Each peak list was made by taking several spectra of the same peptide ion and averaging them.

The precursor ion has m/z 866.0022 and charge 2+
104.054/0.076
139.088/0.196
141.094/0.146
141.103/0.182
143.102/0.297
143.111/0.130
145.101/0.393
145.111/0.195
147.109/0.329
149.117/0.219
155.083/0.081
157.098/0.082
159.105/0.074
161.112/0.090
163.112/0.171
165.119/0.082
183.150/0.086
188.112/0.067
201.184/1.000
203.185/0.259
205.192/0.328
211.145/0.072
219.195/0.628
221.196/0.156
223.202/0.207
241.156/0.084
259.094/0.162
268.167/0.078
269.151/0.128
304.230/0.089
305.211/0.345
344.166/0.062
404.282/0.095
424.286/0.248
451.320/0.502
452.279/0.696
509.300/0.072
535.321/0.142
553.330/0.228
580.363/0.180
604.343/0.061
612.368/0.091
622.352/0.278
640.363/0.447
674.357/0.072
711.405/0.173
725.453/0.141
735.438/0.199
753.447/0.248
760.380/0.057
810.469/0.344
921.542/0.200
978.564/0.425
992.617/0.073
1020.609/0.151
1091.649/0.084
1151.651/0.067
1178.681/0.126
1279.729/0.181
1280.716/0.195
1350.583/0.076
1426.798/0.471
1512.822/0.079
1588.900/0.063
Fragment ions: immonium M = 104.054, internal GP = 155.083, internal PL-CO = 183.150, internal PL = 211.145, internal IGP = 268.167, whole tag = 305.211, a1 = 424.286, y1 = 451.320, b1 = 452.279, b2-H2O = 535.321, b2 = 553.330, y2 = 580.363, a3 = 612.368, b3-H2O = 622.352, b3 = 640.363, y3 = 711.405, a4 = 725.453, b4-H2O = 735.438, b4 = 753.447, b5 = 810.469, y5 = 921.542, y6 = 978.564, a7 = 992.617, b7 = 1020.609, y7 = 1091.649, b8 = 1151.651, y8 = 1178.681, y9 = 1279.729, y9 M+1 = 1280.716
Proposed sequence: [iTRAQ8plex]-FTSIGPLMEK[iTRAQ8plex]
Match confidence: 0.99
Next best: n/a
Mods: an iTRAQ 8-plex tag on the N-terminus and an iTRAQ 8-plex tag on K10; Elemental formula: C65[13C]14H131N17[15N]2O21S; Explained intensity: 48%; Organism: Escherichia coli; Order not shown by the fragments: P6-L7

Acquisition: Source organism: Escherichia coli. The data were collected using HCD fragmentation.